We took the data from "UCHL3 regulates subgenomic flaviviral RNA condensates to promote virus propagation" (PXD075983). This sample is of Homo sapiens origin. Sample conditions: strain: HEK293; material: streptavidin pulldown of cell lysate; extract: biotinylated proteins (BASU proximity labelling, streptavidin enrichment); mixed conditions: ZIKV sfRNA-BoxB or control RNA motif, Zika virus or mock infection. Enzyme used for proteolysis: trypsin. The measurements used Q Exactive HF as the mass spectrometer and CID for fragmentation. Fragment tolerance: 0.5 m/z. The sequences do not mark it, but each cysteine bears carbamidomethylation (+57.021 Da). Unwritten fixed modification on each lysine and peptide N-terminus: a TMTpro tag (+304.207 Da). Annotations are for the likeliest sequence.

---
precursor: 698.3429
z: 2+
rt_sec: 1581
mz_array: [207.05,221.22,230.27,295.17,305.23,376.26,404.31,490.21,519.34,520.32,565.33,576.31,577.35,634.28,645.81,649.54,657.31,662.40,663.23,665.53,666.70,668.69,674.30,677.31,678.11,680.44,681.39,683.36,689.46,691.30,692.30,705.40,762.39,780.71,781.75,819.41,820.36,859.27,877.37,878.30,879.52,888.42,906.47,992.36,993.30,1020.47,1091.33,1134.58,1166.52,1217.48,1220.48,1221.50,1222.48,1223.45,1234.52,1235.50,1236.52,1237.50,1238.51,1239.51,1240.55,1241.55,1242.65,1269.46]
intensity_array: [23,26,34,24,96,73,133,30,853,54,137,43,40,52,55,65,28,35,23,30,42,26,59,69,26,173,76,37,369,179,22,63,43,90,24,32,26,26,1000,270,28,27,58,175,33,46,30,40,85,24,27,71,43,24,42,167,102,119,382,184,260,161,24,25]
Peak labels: 404.31 b1+, 490.21 y5+, 519.34 b2+, 520.32 b2+ isotope, 576.31 b3+, 634.28 y7+, 674.30 y8-NH3+, 677.31 a4+, 689.46 precursor-H2O++, 691.30 y8+, 692.30 y8+ isotope, 705.40 b4+, 762.39 b5+, 819.41 b6+, 877.37 y10+, 878.30 y10+ isotope, 888.42 b7-H2O+, 906.47 b7+, 992.36 y11+, 993.30 y11+ isotope, 1020.47 b9+, 1134.58 b10+, 1221.50 b11+, 1222.48 b11+ isotope
Proposed peptide: VN[+0.9840]GEGGSGGNSR
Match confidence: 0.99
Molecular formula: C48[13C]7H91N17[15N]2O23; Explained intensity: 56%; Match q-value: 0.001; Protein's organism: Homo sapiens; Neutral mass: 1394.671 Da; Order taken from the database: none